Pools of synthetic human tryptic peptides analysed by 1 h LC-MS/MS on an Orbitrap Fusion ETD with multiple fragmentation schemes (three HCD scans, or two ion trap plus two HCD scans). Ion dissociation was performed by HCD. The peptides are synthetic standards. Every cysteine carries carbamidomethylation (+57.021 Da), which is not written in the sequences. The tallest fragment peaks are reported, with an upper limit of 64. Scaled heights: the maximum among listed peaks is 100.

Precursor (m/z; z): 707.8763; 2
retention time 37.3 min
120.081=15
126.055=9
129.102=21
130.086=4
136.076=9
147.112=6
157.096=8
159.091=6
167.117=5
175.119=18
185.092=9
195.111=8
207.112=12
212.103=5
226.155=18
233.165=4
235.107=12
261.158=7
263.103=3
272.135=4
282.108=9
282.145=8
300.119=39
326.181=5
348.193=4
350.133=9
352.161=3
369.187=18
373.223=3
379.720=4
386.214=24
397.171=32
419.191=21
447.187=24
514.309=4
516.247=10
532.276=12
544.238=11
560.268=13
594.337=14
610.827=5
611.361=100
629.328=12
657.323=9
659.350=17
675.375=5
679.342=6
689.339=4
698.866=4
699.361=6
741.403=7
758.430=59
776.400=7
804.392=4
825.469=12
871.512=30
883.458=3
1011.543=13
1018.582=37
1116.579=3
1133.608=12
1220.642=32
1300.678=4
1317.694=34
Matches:
1) PPSDFLFPKPNR [99%]
Mass error: -1.7 ppm
Cleavages seen: 10 of 11
Measured neutral mass: 1413.738 Da
Stretches of unproven order: P10-N11
Explained peaks:
  120.081 F immonium
  157.096 int PS-CO
  167.117 a2
  175.119 y1
  185.092 int PS
  195.111 b2
  212.103 int PN
  226.155 int PK
  233.165 int FL-CO
  235.107 int DF-CO
  261.158 int FL
  263.103 int DF
  272.135 y2-NH3
  282.108 int PSD-H2O
  282.145 b3
  300.119 int PSD
  350.133 int SDF
  369.187 y3-NH3
  373.223 int FPK
  379.720 y6++
  386.214 y3
  397.171 b4
  447.187 int PSDF
  514.309 y4
  516.247 a5
  544.238 b5
  560.268 int PSDFL
  594.337 y5-NH3
  610.827 y10++
  611.361 y5
  629.328 a6
  657.323 b6
  659.350 y11++
  698.866 p-H2O++
  699.361 p-NH3++
  741.403 y6-NH3
  758.430 y6
  776.400 a7
  804.392 b7
  871.512 y7
  1018.582 y8
  1116.579 y9-NH3
  1133.608 y9
  1220.642 y10
  1300.678 y11-NH3
  1317.694 y11